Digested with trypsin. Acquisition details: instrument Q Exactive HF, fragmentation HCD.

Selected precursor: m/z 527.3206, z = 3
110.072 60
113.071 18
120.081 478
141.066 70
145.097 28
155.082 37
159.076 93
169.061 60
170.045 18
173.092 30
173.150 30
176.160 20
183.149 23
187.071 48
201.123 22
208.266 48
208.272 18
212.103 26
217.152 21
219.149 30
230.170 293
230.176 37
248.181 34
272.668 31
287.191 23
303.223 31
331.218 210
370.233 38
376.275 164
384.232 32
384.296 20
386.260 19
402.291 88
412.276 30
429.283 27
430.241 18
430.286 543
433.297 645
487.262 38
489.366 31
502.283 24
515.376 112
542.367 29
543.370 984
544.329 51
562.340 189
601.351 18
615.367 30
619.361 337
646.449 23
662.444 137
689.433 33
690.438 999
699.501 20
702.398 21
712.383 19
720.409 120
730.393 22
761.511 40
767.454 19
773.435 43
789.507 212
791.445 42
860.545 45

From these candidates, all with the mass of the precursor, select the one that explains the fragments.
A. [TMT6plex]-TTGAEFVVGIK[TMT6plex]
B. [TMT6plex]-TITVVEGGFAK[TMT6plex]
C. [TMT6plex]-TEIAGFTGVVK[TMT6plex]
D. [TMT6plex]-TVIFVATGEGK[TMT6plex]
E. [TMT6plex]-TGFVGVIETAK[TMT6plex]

Option D. Count the b and y ions that match: 3 for A, 2 for B, 2 for C, 13 for D and 2 for E.

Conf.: 0.99
Peak assignments: 120.081 [Imm-F] | 141.066 [TG-H2O internal] | 145.097 [AT-CO internal] | 155.082 [AT-H2O internal] | 159.076 [TG internal] | 169.061 [GE-H2O internal] | 173.092 [AT internal] | 187.071 [GE internal] | 217.152 [y2(2+)] | 230.170 [tag ion] | 272.668 [y3-H2O(2+)] | 303.223 [a1] | 331.218 [b1] | 376.275 [y1] | 402.291 [a2] | 412.276 [b2-H2O] | 430.286 [b2] | 433.297 [y2] | 515.376 [a3] | 543.370 [b3] | 544.329 [y3-H2O] | 562.340 [y3] | 601.351 [y4-H2O] | 619.361 [y4] | 662.444 [a4] | 690.438 [b4] | 702.398 [y5-H2O] | 720.409 [y5] | 761.511 [a5] | 773.435 [y6-H2O] | 789.507 [b5] | 791.445 [y6] | 860.545 [b6]